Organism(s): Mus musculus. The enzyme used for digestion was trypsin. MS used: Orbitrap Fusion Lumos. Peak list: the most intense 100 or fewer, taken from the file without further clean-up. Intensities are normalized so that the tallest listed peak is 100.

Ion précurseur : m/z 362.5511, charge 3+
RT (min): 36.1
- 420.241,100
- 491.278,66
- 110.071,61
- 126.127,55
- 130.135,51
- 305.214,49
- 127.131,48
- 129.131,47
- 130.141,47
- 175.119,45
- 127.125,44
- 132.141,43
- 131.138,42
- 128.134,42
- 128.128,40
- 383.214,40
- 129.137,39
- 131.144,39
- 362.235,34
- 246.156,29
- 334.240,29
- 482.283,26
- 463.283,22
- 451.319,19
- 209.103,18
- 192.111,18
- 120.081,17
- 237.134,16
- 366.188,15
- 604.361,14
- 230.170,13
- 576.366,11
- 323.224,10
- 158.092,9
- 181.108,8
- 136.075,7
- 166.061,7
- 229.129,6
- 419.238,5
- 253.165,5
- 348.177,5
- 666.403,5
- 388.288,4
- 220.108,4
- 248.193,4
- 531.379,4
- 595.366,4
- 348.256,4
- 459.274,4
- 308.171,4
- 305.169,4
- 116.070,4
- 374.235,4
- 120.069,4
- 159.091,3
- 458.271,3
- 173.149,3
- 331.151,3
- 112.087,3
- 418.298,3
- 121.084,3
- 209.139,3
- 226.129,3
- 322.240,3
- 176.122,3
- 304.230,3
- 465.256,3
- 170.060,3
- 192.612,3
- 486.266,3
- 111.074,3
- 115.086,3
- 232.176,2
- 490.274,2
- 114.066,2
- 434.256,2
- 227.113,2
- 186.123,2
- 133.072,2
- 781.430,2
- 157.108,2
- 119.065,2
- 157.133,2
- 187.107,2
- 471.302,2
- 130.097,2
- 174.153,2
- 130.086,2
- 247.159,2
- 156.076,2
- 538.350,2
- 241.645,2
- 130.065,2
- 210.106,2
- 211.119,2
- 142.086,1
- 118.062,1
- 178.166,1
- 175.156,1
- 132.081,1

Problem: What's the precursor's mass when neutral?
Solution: In daltons, 1084.631, from (m/z − 1.00728) × 3.

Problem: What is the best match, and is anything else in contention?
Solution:
1. (+304.21)-DALVHAR: 0.99

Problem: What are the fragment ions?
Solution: 175.12 is y1, 246.16 is y2, 383.21 is y3, 192.11 is y3^2+, 482.28 is y4, 241.65 is y4^2+, 595.37 is y5, 666.40 is y6, 420.24 is b1, 491.28 is b2, 604.36 is b3, 157.11 is y1-H2O, 158.09 is y1-NH3, 229.13 is y2-NH3, 366.19 is y3-NH3, 465.26 is y4-NH3, 463.28 is a2, 576.37 is a3, 181.11 is int(HA-CO), 209.10 is int(HA), 209.14 is int(VH-CO), 237.13 is int(VH), 308.17 is int(VHA), 110.07 is imm. H, 112.09 is imm. R-NH3, 305.21 is tag ion, 126.13 is tag reporter, 127.13 is tag reporter, 127.13 is tag reporter, 128.13 is tag reporter, 128.13 is tag reporter, 129.13 is tag reporter, 129.14 is tag reporter, 130.14 is tag reporter, 130.14 is tag reporter, 131.14 is tag reporter, 131.14 is tag reporter, 132.14 is tag reporter, 111.07 is imm. H iso1, 176.12 is y1 iso1, 192.61 is y3^2+ iso1, 210.11 is int(HA) iso1, 247.16 is y2 iso1

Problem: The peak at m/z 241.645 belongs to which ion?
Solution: The ion at m/z 241.645 is y4^2+, corresponding to the last 4 residues (VHAR), charge 2+.

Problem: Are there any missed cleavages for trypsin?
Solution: There are none.

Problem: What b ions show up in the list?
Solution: b1, b2 and b3.

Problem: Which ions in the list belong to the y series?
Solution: y1, y2, y3, y4, y5 and y6.